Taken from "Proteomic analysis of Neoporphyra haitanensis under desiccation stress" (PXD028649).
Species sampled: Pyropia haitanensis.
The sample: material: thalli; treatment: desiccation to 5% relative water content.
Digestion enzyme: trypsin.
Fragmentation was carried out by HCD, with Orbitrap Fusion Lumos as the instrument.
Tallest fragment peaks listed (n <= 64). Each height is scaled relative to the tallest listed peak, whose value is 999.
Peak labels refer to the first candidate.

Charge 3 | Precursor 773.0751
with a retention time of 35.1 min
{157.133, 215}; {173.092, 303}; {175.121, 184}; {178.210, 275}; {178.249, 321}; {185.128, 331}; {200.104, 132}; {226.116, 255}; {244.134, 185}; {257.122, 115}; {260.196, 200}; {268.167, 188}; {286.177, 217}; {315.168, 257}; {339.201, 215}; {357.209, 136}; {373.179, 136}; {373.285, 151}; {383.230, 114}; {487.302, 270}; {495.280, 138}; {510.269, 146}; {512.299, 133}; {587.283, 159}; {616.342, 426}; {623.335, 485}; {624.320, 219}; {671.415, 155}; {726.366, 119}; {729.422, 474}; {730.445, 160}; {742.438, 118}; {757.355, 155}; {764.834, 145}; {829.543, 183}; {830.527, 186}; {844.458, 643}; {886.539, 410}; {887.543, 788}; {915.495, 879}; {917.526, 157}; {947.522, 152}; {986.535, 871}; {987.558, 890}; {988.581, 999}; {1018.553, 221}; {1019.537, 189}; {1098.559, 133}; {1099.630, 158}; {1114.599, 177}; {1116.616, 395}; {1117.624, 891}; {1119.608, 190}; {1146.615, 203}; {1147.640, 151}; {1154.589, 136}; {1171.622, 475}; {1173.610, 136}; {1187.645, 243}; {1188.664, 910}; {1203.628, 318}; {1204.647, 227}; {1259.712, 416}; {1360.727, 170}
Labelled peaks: 915.495 (y_8), 986.535 (y_9), 844.458 (y_7), 623.335 (b_5), 1171.622 (y_11), 729.422 (y_6), 616.342 (y_5), 1203.628 (b_12), 487.302 (y_4), 1018.553 (b_10), 1146.615 (b_11), 268.167 (internal-PLG), 175.121 (y_1), 1114.599 (y_10), 947.522 (b_9), 495.280 (b_4), 1154.589 (y_11-NH3)
Proposed peptides:
* IMIHQPLGGAQGQAADIEIQAR	99%
Mods: none | Chemical formula: C99H165N31O31S | Calculated monoisotopic mass: 2316.2008 Da | Error: +1.1 ppm | Intensity explained: 33% | Cleavages seen: 13 of 21 | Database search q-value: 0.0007 | Neutral mass: 2316.203 Da